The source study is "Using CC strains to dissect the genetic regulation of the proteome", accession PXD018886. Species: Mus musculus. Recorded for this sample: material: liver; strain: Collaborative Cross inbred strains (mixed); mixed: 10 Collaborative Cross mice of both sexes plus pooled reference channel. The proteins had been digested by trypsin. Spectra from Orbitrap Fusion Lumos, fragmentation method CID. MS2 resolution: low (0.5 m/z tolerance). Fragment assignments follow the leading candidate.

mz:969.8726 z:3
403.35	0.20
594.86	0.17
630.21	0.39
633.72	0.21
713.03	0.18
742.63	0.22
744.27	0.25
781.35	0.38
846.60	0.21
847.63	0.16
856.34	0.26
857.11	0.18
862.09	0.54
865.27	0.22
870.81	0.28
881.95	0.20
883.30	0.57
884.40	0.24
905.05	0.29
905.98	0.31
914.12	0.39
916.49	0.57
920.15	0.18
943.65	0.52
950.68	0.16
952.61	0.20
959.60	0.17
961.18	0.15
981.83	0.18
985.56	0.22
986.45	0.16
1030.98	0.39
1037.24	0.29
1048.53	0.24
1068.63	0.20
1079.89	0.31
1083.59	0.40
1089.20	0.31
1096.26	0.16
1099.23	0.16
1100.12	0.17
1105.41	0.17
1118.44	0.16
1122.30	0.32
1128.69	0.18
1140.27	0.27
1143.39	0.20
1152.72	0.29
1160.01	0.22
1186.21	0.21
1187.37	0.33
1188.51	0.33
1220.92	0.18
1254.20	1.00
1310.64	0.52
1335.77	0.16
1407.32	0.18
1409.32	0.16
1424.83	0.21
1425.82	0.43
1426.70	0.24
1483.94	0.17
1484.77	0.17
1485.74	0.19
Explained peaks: 630.21 y5; 856.34 y7 +LL; 985.56 y8 +E; 1424.83 y13; 905.05 y17(2+); 883.30 b6; 742.63 b12(2+); 865.27 b6-H2O; 713.03 y13(2+) or b4; 884.40 b6+i; 986.45 y8+i
ID: [TMT6plex]-QQNLAVSESPVTPSALAELLNLLDR (0.90)
Mods: a TMT 6/10/11-plex tag on the N-terminus; Chemical formula: C124[13C]4H216N33[15N]O42; Monoisotopic mass: 2906.5916 Da; Protein match: Glutamyl-tRNA(Gln) amidotransferase subunit B, mitochondrial (Gatb, Q99JT1); Residues: 436-460; Protein's organism: Mus musculus; Neutral mass: 2906.596 Da